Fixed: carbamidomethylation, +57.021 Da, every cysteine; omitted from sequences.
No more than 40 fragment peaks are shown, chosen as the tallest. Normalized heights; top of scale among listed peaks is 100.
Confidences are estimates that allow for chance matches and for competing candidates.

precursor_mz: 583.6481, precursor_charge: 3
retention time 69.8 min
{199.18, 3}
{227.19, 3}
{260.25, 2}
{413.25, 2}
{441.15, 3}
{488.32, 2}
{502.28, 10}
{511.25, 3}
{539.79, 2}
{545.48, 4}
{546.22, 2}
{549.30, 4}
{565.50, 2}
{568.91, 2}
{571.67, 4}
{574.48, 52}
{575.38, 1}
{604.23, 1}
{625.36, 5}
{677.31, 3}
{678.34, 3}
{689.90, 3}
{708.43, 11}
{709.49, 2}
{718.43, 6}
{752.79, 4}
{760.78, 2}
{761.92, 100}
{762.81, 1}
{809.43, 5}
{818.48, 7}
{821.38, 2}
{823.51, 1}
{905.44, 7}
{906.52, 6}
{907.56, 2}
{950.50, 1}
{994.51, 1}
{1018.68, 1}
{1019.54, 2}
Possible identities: {"ILSGELDSQTGHVSLGK(+8)": "90%"}
Elemental formula: C68[13C]6H125N19[15N]2O27; Calculated monoisotopic mass: 1747.9196 Da; Precursor error: +1.7 ppm; Backbone bonds with an ion: 5 of 16; Protein match: ABC transporter ATP-binding protein (NWMN_1303, A0A0H3KCP0); Position in protein: 46-62; Precursor neutral mass: 1747.922 Da
What each peak is: {"a2": 199.18, "b2": 227.19, "y10-H2O++ or y15-H2O+++": 502.28, "y12++": 625.36, "y13++": 689.90, "y14++": 718.43, "y15++": 761.92, "y16-H2O++": 809.43, "y16++": 818.48}

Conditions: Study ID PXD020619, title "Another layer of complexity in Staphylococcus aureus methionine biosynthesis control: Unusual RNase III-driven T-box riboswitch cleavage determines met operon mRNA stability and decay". Sampled organism(s): Staphylococcus aureus subsp. aureus str. Newman. Protease used: trypsin. Fragmentation = CID. Fragment m/z values are accurate only to about 0.5.